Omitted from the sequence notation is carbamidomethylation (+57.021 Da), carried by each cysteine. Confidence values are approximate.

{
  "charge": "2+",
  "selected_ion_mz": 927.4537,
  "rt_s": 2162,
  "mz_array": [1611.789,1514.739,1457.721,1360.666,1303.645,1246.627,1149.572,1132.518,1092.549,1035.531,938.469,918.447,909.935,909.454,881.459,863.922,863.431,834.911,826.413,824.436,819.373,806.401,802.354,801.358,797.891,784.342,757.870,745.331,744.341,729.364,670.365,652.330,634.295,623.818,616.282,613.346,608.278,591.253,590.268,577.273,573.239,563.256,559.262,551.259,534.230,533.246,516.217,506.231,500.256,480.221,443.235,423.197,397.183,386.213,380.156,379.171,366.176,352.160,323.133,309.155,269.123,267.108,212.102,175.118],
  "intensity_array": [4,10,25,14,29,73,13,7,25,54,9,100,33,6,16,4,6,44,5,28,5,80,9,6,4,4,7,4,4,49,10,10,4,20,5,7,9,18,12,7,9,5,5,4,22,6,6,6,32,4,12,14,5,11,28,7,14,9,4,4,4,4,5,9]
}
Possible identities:
1. QGGPGPGGPGGPGGPGGLGGPNR: 0.99
Mods: none | Chemical formula: C77H120N28O26 | Precursor error: -0.0 ppm | Matched intensity: 88% | Bond coverage: 20 of 22 | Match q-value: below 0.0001 | Precursor neutral mass: 1852.893 Da
Fragment matches: 175.118 -> y1 | 386.213 -> y3 | 443.235 -> y4 | 500.256 -> y5 | 613.346 -> y6 | 670.365 -> y7 | 824.436 -> y9 | 881.459 -> y10 | 938.469 -> y11 | 1035.531 -> y12 | 1092.549 -> y13 | 1149.572 -> y14 | 1246.627 -> y15 | 623.818 -> y15++ | 1303.645 -> y16 | 652.330 -> y16++ | 1360.666 -> y17 | 1457.721 -> y18 | 729.364 -> y18++ | 1514.739 -> y19 | 757.870 -> y19++ | 1611.789 -> y20 | 806.401 -> y20++ | 834.911 -> y21++ | 863.431 -> y22++ | 397.183 -> b5 | 551.259 -> b7 | 608.278 -> b8 | 819.373 -> b11 | 797.891 -> y20-NH3++ | 323.133 -> b4-NH3 | 379.171 -> b5-H2O | 380.156 -> b5-NH3 | 533.246 -> b7-H2O | 534.230 -> b7-NH3 | 590.268 -> b8-H2O | 591.253 -> b8-NH3 | 744.341 -> b10-H2O | 745.331 -> b10-NH3 | 801.358 -> b11-H2O | 802.354 -> b11-NH3 | 918.447 -> p-H2O++ | 212.102 -> internal PN | 269.123 -> internal GPN | 309.155 -> internal GPGP | 366.176 -> internal PGPGG | 423.197 -> internal PGGPGG

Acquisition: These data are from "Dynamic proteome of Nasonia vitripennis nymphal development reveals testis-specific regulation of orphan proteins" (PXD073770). This one is from Nasonia vitripennis. The proteins underwent trypsin digestion. Measured on Q Exactive HF.